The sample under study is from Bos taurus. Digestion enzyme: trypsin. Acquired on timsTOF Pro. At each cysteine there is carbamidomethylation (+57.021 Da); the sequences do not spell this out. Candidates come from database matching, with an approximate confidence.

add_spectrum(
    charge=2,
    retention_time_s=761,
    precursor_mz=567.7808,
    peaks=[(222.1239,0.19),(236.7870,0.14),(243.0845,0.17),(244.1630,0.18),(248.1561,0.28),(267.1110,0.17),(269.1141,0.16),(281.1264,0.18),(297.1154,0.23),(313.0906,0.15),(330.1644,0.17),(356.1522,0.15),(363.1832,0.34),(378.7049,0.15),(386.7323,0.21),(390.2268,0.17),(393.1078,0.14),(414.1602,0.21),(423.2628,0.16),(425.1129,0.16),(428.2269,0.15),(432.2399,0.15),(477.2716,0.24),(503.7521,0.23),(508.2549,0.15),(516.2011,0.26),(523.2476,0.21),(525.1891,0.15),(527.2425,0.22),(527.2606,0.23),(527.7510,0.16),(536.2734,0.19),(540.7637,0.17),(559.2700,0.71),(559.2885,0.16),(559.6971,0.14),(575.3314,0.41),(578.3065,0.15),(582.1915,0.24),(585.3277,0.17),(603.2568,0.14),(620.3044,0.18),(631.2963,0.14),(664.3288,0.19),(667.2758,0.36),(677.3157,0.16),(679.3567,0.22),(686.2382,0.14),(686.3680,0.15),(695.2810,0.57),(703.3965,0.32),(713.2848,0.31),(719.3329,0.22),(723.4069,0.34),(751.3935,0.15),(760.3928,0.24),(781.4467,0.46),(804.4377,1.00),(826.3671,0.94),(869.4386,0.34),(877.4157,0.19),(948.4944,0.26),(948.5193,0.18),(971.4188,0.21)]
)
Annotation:
| m/z | ion |
|---|---|
| 248.1561 | y2 +TK |
| 363.1832 | y3 +D |
| 575.3314 | y5 +VI |
| 703.3965 | y6 +Q |
| 804.4377 | y7 +T |
| 948.4944 | y9 +GS |
| 686.3680 | y6-NH3 |
| 523.2476 | y10-H2O^2 |
| 414.1602 | b5-H2O |
| 971.4188 | b10-NH3 |
| 559.2700 | precursor-NH3^2 |
| 330.1644 | int. IDT |
Likeliest peptide: ADGSTQVIDTK, 0.99
Elemental formula: C46H79N13O20 | Calculated monoisotopic mass: 1133.5564 Da | Intensity explained: 27% | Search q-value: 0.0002 | Protein: Dihydrolipoyl dehydrogenase, mitochondrial (DLD, F1N206) | Residues: 167-177 | Protein's organism: Bos taurus | Neutral mass: 1133.547 Da